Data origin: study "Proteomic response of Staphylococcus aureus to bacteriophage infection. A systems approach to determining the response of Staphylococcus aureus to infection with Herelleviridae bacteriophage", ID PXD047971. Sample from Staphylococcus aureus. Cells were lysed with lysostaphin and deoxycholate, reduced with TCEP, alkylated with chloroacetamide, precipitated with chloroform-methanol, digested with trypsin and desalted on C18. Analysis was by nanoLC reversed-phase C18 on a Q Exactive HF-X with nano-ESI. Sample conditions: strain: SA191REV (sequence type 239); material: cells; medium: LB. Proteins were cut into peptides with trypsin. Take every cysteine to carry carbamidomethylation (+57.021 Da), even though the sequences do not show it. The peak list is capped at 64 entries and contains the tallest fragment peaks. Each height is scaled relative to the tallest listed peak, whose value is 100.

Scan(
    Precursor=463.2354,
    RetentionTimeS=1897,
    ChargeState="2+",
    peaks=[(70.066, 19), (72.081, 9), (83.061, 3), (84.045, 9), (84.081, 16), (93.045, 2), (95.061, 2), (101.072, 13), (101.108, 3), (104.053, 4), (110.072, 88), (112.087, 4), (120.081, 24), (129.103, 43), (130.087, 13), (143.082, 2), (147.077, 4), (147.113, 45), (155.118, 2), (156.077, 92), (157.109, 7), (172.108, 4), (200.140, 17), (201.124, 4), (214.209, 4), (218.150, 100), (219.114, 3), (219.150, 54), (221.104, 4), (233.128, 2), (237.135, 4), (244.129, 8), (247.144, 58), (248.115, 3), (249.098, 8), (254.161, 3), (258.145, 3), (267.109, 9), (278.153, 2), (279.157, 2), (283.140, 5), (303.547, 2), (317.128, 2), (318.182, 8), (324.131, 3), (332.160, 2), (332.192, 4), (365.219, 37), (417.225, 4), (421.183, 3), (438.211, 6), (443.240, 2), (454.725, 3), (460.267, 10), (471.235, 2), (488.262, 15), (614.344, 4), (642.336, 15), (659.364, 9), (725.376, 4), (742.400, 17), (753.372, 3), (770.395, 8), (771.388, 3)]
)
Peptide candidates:
  RPYAPGQH, probability 95%
Chemical formula: C41H60N14O11; Monoisotopic mass: 924.4566 Da; Share of listed intensity explained: 39%; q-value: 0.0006; Precursor neutral mass: 924.456 Da; Peptide ends: one end was not made by the enzyme
Peak annotations:
| m/z | ion |
|---|---|
| 156.08 | y1 +H |
| 438.21 | y4 +PGQ |
| 254.16 | b2 +RP |
| 417.23 | b3 +Y |
| 488.26 | b4 +A |
| 642.34 | b6 +PG |
| 770.40 | b7 +Q |
| 267.11 | y2-NH3 |
| 324.13 | y3-NH3 |
| 421.18 | y4-NH3 |
| 237.14 | b2-NH3 |
| 471.24 | b4-NH3 |
| 753.37 | b7-NH3 |
| 460.27 | a4 |
| 614.34 | a6 |
| 742.40 | a7 |
| 454.73 | precursor-NH3++ |
| 283.14 | internal-PGQ |
| 332.16 | internal-PYA |
| 70.07 | imm. P |
| 84.05 | imm. Q-NH3 |
| 101.07 | imm. Q |
| 110.07 | imm. H |
| 112.09 | imm. R-NH3 |